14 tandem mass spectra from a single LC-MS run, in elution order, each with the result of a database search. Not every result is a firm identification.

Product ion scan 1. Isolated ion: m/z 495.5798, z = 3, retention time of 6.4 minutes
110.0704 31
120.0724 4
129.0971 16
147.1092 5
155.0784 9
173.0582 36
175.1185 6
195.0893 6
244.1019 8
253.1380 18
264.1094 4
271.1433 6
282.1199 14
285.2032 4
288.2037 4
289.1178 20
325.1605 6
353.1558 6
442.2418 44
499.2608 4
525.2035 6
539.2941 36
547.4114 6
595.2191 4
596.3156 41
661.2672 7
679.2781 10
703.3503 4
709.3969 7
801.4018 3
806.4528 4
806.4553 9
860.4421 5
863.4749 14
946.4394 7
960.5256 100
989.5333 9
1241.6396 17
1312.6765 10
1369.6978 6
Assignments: no ion series assigned
Assignment: no reliable match

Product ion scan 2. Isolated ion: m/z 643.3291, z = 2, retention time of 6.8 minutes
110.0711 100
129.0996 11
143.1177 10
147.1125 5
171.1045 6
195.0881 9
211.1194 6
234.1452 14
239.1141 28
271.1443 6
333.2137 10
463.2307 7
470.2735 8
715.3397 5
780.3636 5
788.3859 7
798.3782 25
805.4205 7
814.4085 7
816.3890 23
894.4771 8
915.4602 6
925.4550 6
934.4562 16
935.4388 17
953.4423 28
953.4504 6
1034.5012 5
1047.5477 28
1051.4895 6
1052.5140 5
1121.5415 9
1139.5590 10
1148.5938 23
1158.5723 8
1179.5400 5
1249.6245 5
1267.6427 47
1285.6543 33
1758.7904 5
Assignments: 110.0711: imm H, 147.1125: y1, 211.1194: a2, 234.1452: y2, 239.1141: b2, 333.2137: y3, 463.2307: b4-H2O, 470.2735: y4, 788.3859: y7-NH3, 798.3782: b7-H2O, 805.4205: y7, 816.3890: b7, 925.4550: a8, 934.4562: y8, 935.4388: b8-H2O, 953.4504: b8, 1034.5012: b9-H2O, 1047.5477: y9, 1052.5140: b9, 1121.5415: b10-H2O, 1139.5590: b10, 1148.5938: y10, 1285.6543: precursor
Assignment: HTIESTFHVSK (confidence 99%)
Modifications: none; Precursor error: -2.0 ppm; Bond coverage: 8 of 10; Residues the ladder does not order: S5-F7

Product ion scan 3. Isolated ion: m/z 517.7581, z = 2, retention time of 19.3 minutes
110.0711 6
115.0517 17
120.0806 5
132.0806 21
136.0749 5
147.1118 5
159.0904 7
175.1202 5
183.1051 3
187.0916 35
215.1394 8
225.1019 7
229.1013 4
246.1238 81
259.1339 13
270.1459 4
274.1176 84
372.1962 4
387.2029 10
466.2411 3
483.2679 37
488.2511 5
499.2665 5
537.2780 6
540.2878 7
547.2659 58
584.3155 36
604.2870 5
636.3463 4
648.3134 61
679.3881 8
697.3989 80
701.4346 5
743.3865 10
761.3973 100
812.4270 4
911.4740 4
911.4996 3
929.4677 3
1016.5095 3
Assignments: 159.0904: imm W, 175.1202: y1, 215.1394: internal LT, 246.1238: a2, 274.1176: b2, 372.1962: y7-H2O++, 387.2029: b3, 483.2679: y5-CH4SO, 488.2511: b4, 547.2659: y5, 584.3155: y6-CH4SO, 648.3134: y6, 697.3989: y7-CH4SO, 743.3865: y7-H2O, 761.3973: y7, 929.4677: y8-H2O
Assignment: SWLTPM[Oxidation]GAR (confidence 99%)
Modifications: oxidation on M6; Precursor error: +0.1 ppm; Bond coverage: 4 of 8; Residues the ladder does not order: S1-W2, P5-A8
Likely co-fragmented peptide: SHVNVVVIGHVDSGK [z=3] - 147.1118: y1, 537.2780: b5, 636.3463: b6, 812.4270: y8, 911.4996: y9

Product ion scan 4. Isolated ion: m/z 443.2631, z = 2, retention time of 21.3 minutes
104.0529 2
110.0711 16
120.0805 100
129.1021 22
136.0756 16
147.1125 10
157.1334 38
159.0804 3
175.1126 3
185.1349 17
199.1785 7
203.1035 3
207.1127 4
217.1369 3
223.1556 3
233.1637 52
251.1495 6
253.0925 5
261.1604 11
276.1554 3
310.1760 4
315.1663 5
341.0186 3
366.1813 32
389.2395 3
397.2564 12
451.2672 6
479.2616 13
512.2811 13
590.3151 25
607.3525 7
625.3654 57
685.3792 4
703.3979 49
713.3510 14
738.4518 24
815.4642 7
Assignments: 110.0711: imm H, 120.0805: imm F, 129.1021: y1-H2O, 147.1125: y1, 223.1556: internal HI-CO, 233.1637: a2, 251.1495: internal HI, 253.0925: internal DH, 261.1604: b2, 397.2564: y3, 479.2616: internal LIDH, 512.2811: y4, 607.3525: y5-H2O, 625.3654: y5, 738.4518: y6
Assignment: FLIDHIK (confidence 30%); FLLDHLK (confidence 30%); FIIDHLK (confidence 30%)
I/L variants: identical fragment masses.

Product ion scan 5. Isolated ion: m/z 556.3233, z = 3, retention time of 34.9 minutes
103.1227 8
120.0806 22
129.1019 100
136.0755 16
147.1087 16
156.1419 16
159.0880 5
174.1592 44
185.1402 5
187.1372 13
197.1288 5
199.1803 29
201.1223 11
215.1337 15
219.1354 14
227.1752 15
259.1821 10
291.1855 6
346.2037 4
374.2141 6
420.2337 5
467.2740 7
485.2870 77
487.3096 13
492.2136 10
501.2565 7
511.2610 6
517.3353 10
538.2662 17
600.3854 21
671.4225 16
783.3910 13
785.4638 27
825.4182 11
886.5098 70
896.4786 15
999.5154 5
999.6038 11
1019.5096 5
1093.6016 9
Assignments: no ion series assigned
Assignment: none found

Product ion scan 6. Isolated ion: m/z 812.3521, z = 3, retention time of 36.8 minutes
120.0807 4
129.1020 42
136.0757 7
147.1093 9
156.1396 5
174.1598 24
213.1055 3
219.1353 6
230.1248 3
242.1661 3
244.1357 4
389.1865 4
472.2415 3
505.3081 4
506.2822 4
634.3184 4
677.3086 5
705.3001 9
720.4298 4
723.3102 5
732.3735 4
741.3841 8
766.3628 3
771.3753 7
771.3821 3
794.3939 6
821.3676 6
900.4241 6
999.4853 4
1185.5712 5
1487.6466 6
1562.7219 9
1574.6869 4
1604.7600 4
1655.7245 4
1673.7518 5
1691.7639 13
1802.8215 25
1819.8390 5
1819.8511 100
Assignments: no ion series assigned
Assignment: not identified

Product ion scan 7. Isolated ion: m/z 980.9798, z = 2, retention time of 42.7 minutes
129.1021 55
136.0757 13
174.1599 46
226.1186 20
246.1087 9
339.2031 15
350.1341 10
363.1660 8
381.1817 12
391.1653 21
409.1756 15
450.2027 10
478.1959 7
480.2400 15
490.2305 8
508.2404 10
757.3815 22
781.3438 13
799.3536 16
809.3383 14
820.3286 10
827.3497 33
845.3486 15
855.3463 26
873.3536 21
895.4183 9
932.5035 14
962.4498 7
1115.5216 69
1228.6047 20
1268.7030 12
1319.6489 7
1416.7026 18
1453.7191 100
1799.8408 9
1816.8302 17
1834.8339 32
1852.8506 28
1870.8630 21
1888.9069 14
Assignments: 129.1021: y1-H2O, 136.0757: imm Y, 246.1087: b3, 339.2031: internal PQL, 391.1653: b4-H2O, 409.1756: b4, 490.2305: b5-H2O, 508.2404: b5, 820.3286: y7, 1115.5216: y10, 1228.6047: y11, 1453.7191: y13
Assignment: TGSYVPQLPVVEDEEGNK (confidence 90%)
Modifications: none; Precursor error: +1.3 ppm; Bond coverage: 6 of 17; Residues the ladder does not order: T1-S3, P6-Q7, P9-V11, E12-K18

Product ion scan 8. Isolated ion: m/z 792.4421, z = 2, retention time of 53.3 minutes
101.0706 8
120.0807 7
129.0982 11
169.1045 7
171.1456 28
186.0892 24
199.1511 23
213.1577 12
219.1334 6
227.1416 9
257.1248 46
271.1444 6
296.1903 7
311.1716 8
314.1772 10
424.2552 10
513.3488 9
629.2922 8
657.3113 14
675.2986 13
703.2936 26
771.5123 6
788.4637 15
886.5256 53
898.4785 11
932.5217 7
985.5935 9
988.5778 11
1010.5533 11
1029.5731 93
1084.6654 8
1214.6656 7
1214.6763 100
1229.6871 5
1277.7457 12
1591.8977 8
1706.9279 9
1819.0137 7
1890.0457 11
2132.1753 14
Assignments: 186.0892: b2, 257.1248: b3, 788.4637: y7, 988.5778: y9, 1214.6763: y11
Assignment: ANALPETVSVLINSR (confidence 90%)
Modifications: none; Precursor error: +1.1 ppm; Bond coverage: 5 of 14; Residues the ladder does not order: A1-N2, P5-E6, T7-V8, S9-R15

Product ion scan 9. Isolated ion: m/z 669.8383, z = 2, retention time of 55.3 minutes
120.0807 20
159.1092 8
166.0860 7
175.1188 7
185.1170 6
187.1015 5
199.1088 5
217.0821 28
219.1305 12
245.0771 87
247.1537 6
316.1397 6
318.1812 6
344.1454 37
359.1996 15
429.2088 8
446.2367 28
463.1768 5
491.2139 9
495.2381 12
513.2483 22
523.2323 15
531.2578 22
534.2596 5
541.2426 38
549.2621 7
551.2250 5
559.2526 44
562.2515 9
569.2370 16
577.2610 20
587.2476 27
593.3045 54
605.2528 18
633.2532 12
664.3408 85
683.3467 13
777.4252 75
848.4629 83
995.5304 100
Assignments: 120.0807: imm F, 175.1188: y1, 217.0821: a2, 245.0771: b2, 318.1812: internal VFA, 344.1454: b3, 359.1996: y3, 429.2088: y4-NH3, 446.2367: y4, 491.2139: b4, 534.2596: a5, 562.2515: b5, 593.3045: y5, 664.3408: y6, 777.4252: y7, 848.4629: y8, 995.5304: y9
Assignment: DEVFALAFSPSR (confidence 99%)
Modifications: none; Precursor error: +0.4 ppm; Bond coverage: 9 of 11; Residues the ladder does not order: D1-E2, P10-S11

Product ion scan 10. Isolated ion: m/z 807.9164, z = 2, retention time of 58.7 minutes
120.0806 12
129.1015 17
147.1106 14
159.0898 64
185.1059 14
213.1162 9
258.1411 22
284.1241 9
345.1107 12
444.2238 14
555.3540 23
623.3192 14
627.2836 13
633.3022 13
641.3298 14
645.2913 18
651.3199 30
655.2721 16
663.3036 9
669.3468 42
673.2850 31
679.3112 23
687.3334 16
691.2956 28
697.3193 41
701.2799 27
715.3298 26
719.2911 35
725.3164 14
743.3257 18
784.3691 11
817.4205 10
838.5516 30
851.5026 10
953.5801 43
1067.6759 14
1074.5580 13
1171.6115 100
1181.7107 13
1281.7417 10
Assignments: 129.1015: y1-H2O, 147.1106: y1, 159.0898: imm W, 444.2238: b4, 817.4205: y6, 1074.5580: y9, 1171.6115: y10
Assignment: TGVWPGSINEWLQK (confidence 90%)
Modifications: none; Precursor error: -1.2 ppm; Bond coverage: 4 of 13; Residues the ladder does not order: T1-W4, G6-I8, N9-Q13

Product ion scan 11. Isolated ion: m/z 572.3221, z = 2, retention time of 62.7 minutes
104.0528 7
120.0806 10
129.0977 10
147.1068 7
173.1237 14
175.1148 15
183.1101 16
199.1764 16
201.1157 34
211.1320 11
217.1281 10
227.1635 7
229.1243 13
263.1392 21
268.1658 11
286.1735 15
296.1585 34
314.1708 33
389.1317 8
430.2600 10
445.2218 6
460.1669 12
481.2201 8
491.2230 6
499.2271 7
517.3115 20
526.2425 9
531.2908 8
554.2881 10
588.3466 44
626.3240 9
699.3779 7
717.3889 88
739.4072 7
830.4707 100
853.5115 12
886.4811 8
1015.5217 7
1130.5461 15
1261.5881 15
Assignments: 286.1735: a3, 296.1585: b3-H2O, 314.1708: b3, 517.3115: y5, 588.3466: y6, 699.3779: y7-H2O, 717.3889: y7, 830.4707: y8
Assignment: [Acetyl]-ASIIEASAALR (confidence 90%)
Modifications: acetylation on the N-terminus; Precursor error: +0.1 ppm; Bond coverage: 4 of 10; Residues the ladder does not order: A1-I3, S7-R11

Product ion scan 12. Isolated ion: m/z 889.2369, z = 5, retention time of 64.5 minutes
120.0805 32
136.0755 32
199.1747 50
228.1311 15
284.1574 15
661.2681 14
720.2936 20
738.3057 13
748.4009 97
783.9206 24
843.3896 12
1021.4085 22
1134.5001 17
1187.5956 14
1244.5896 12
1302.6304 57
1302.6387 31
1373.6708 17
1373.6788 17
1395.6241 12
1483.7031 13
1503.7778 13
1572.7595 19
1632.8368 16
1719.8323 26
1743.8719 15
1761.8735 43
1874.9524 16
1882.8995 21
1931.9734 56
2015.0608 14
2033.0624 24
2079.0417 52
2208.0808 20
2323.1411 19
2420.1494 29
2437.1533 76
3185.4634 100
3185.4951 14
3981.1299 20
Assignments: no ion series assigned
Assignment: unidentified

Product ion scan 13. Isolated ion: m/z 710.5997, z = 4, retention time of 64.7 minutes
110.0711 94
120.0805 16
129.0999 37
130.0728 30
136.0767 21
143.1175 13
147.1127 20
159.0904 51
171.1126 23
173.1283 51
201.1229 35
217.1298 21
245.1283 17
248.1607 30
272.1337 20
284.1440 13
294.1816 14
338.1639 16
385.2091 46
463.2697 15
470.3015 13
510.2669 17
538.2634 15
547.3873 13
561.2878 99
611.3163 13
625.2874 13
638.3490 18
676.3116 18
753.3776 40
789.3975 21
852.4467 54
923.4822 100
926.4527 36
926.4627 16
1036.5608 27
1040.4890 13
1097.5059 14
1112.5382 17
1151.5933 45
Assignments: 110.0711: imm H, 120.0805: imm F, 136.0767: imm Y, 147.1127: y1, 159.0904: imm W, 173.1283: a2, 201.1229: b2, 245.1283: internal PF, 248.1607: y2, 561.2878: y5, 676.3116: y6, 789.3975: y7, 926.4627: y8, 1112.5382: y9
Assignment: LSIEAHPFWTGPLDYWHLDPSETK (confidence 90%)
Modifications: none; Precursor error: +1.5 ppm; Bond coverage: 8 of 23; Residues the ladder does not order: L1-S2, I3-Y15, P20-E22
Likely co-fragmented peptide: LGVDIAVDSTGVFK [z=2] - 171.1126: b2, 294.1816: y2, 385.2091: b4, 638.3490: y6, 753.3776: y7, 852.4467: y8, 923.4822: y9, 1036.5608: y10, 1151.5933: y11

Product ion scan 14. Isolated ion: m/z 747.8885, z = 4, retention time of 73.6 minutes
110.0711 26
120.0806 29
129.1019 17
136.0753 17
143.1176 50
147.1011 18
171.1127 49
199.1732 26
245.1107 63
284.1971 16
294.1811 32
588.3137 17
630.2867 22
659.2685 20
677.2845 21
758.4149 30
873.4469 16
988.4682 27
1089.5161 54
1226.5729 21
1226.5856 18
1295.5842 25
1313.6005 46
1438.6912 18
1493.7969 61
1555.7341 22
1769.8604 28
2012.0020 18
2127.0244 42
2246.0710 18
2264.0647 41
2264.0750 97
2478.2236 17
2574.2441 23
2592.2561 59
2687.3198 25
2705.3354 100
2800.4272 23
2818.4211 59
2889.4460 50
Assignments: 110.0711: imm H, 143.1176: a2, 171.1127: b2, 284.1971: b3, 588.3137: y5, 758.4149: y7, 873.4469: y8, 988.4682: y9, 1089.5161: y10, 1226.5729: y11, 1295.5842: y12-H2O, 1313.6005: y12, 1555.7341: y14, 1769.8604: y16, 2012.0020: y18, 2127.0244: y19, 2246.0710: y20-H2O, 2264.0750: y20, 2478.2236: y22, 2574.2441: y23-H2O, 2592.2561: y23, 2687.3198: y24-H2O, 2705.3354: y24, 2800.4272: y25-H2O, 2818.4211: y25, 2889.4460: y26
Assignment: VAILNTIHDEITLIESHTDDGINEAVR (confidence 99%)
Modifications: none; Precursor error: +1.6 ppm; Bond coverage: 17 of 26; Residues the ladder does not order: T6-I7, E10-I11, T12-L13, I14-E15, G21-I22, N23-R27

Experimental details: Protein cleavage by trypsin.